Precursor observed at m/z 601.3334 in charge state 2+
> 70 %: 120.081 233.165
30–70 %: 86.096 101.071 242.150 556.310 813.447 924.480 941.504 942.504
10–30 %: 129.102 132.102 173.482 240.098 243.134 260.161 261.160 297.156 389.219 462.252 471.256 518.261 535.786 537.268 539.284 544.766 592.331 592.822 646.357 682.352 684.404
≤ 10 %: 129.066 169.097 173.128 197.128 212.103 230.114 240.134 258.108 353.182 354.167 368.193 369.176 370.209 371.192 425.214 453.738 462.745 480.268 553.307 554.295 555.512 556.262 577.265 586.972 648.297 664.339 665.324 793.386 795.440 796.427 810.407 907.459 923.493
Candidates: {"FLQEKPAQQL": "99%"}
Modifications: none | Formula: C55H88N14O16 | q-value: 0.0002 | Protein: Transformation/transcription domain-associated protein (TRRAP, Q9Y4A5) | Protein's organism: Homo sapiens | Observed mass: 1200.652 Da
Identified fragments: 132.102 = y1, 260.161 = y2, 556.310 = y5, 684.404 = y6, 813.447 = y7, 941.504 = y8, 471.256 = y8++, 261.160 = b2, 389.219 = b3, 518.261 = b4, 646.357 = b5, 942.504 = b8, 535.786 = b9++, 242.150 = y2-H2O, 243.134 = y2-NH3, 370.209 = y3-H2O, 371.192 = y3-NH3, 539.284 = y5-NH3, 795.440 = y7-H2O, 923.493 = y8-H2O, 462.252 = y8-H2O++, 233.165 = a2, 592.331 = precursor-H2O++, 592.822 = precursor-NH3++, 169.097 = internal PA, 230.114 = internal QE-CO, 240.098 = internal QE-H2O, 258.108 = internal QE, 297.156 = internal PAQ, 425.214 = internal PAQQ, 86.096 = imm L/I, 101.071 = imm Q, 120.081 = imm F

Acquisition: The sample under study is from Homo sapiens. The spectra come from peptides that were not subjected to protease digestion. Mass spectrometer: Orbitrap Fusion. Fragmentation method: HCD.